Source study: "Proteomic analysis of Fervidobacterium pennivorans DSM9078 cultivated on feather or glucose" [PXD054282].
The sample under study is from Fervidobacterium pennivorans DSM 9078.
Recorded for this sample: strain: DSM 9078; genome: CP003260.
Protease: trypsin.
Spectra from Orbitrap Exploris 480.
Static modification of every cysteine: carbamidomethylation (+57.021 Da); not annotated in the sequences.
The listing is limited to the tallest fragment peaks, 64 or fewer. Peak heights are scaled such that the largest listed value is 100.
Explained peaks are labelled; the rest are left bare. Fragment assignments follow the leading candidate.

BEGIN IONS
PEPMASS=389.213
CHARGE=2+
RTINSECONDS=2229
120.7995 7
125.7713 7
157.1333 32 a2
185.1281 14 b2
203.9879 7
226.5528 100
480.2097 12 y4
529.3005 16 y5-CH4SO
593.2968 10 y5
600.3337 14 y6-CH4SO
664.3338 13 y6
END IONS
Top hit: LAIDM(ox)AK
Confidence in the match: 0.99
Also possible: -
Mods: oxidation on M5 | Monoisotopic mass: 776.4102 Da | Intensity explained: 47% | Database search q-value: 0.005 | Species: Fervidobacterium pennivorans